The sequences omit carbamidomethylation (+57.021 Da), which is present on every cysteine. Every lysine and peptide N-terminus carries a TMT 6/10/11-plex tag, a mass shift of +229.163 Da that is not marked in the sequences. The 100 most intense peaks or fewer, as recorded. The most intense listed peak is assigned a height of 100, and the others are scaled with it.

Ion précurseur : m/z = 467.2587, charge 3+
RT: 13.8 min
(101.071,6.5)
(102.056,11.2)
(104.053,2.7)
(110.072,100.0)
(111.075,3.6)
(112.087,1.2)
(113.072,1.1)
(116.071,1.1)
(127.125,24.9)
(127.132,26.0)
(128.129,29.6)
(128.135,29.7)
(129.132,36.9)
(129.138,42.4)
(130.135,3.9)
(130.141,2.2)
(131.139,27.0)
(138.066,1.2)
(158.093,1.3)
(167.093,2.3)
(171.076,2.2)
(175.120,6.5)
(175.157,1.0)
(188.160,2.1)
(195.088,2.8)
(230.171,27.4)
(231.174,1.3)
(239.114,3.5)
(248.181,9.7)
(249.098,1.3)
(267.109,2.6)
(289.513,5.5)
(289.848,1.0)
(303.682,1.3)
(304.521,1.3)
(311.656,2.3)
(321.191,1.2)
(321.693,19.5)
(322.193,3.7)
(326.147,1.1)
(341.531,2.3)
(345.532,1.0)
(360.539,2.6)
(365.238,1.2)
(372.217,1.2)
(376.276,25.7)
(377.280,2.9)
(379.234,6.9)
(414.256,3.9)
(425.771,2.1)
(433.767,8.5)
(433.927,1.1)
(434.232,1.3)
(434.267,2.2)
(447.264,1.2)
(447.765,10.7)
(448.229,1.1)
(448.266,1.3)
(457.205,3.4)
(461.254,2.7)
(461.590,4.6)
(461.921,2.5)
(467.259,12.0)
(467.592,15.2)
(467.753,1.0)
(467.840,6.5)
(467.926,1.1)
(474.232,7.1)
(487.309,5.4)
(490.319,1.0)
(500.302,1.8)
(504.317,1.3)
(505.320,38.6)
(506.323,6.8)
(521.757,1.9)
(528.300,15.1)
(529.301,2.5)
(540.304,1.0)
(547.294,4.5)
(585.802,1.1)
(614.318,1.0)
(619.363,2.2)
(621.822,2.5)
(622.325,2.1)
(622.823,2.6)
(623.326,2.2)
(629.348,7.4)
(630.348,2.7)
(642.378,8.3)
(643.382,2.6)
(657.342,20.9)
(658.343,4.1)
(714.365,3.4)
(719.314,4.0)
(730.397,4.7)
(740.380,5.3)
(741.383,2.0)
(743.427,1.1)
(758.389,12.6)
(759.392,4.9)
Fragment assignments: 376.276 = y1 +K; 505.320 = y2 +E; 642.378 = y3 +H; 321.693 = y3^2; 743.427 = y4 +T; 372.217 = y4^2; 414.256 = b2 +PS; 528.300 = b3 +N; 657.342 = b4 +E; 758.389 = b5 +T; 448.229 = b6^2 +H; 487.309 = y2-H2O; 740.380 = b5-H2O; 500.302 = a3; 629.348 = a4; 730.397 = a5; 461.254 = parent-H2O^3; 467.259 = parent^3; 239.114 = TH internal; 249.098 = HE-H2O internal; 267.109 = HE internal; 102.056 = imm. E; 110.072 = imm. H; 230.171 = cleaved tag; 127.125 = reporter ion; 127.132 = reporter ion; 128.129 = reporter ion; 128.135 = reporter ion; 129.132 = reporter ion; 129.138 = reporter ion; 130.135 = reporter ion; 130.141 = reporter ion; 131.139 = reporter ion; 111.075 = imm. H M+1; 231.174 = cleaved tag M+1; 322.193 = y3^2 M+1; 377.280 = y1 M+1; 467.592 = parent^3 M+1; 467.926 = parent^3 M+2; 506.323 = y2 M+1; 529.301 = b3 M+1; 630.348 = a4 M+1; 643.382 = y3 M+1; 658.343 = b4 M+1; 741.383 = b5-H2O M+1; 759.392 = b5 M+1
Best match: PSNETHEK
How sure: 99%
Modifications: only the fixed ones
Elemental formula: C54[13C]8H100N14[15N]2O20
Calculated mass: 1398.7509 Da
Explained intensity: 80%
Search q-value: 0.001

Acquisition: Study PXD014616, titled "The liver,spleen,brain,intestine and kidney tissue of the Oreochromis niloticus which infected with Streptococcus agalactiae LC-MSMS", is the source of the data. The biological source of the sample is Oreochromis niloticus niloticus. Sample details: fraction: 5. Cleavage enzyme: trypsin. MS instrument: Q Exactive | fragmentation: HCD.